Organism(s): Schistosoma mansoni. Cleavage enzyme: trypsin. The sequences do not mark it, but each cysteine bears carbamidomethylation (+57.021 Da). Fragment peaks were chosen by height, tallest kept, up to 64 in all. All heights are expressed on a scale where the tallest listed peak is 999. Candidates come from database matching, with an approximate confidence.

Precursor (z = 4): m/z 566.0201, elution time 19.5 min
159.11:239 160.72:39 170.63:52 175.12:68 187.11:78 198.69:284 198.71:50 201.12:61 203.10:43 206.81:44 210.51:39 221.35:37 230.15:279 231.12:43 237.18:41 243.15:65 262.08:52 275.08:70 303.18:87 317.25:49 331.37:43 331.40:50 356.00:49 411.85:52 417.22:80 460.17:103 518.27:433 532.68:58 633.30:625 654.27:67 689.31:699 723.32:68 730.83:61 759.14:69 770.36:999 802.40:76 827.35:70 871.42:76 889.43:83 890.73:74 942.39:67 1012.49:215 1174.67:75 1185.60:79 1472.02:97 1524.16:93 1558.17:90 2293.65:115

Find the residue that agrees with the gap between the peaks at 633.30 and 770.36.
The observed gap, 137.06, agrees with the residue mass of histidine (H), 137.06.

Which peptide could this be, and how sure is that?
TKTENDISVTCGGKHDTNAGR
Conf.: firm, 99%

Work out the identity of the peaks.
175.12 y1, 187.11 SV internal, 201.12 IS internal, 230.15 b2, 243.15 GGK internal, 262.08 TC internal, 275.08 CGG internal, 303.18 y3, 417.22 y4, 460.17 TEND internal, 518.27 y5, 633.30 y6, 689.31 b6, 770.36 y7, 802.40 b7, 871.42 b8-H2O, 889.43 b8, 1012.49 y10

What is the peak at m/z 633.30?
The m/z 633.30 peak is y6, meaning the last 6 residues (DTNAGR), charge 1+.

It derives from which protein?
Voltage-dependent anion-selective channel,putative (G4M1U8), residues 31 to 51.

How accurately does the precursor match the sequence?
The calculated m/z comes out at 566.0198, for an error of +0.5 ppm.